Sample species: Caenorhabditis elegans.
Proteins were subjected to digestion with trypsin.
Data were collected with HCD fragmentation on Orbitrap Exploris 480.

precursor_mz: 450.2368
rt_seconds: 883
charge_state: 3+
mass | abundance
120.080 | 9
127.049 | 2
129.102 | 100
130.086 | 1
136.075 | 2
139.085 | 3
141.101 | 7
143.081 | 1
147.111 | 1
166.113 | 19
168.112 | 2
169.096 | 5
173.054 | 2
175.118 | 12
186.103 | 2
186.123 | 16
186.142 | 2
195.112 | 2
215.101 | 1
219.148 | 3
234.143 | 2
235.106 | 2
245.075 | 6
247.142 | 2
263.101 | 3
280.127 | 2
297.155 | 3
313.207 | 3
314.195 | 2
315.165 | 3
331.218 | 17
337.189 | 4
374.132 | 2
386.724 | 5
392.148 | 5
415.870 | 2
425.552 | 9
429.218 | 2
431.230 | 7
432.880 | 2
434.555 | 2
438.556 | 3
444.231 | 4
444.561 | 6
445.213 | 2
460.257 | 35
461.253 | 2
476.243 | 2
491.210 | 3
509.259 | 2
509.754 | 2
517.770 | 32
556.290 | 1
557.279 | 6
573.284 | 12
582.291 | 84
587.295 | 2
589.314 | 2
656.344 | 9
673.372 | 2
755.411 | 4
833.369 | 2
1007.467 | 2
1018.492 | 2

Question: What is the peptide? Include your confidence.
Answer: GKEDFVVQDRR
Conf.: 0.99

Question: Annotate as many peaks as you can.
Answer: 582.29 y9++; 460.26 y7++; 517.77 y8++; 166.11 y2++; 331.22 y2; 186.12 b2; 175.12 y1; 573.28 y9-H2O++; 656.34 y5-NH3; 120.08 imm. F; 431.23 y10+++; 444.56 precursor-NH3+++; 557.28 y4-NH3; 245.08 internal ED; 169.10 b2-NH3; 386.72 y6++; 755.41 y6-NH3; 337.19 y5++; 444.23 precursor-H2O+++; 315.17 b3; 491.21 internal EDFV; 313.21 y2-H2O; 297.16 b3-H2O; 219.15 internal FV-CO; 263.10 internal DF; 429.22 y3-NH3; 673.37 y5; 247.14 internal FV; 280.13 b5-H2O++; 509.26 y8-NH3++; 168.11 b2-H2O; 235.11 internal DF-CO; 314.20 y2-NH3; 556.29 y4-H2O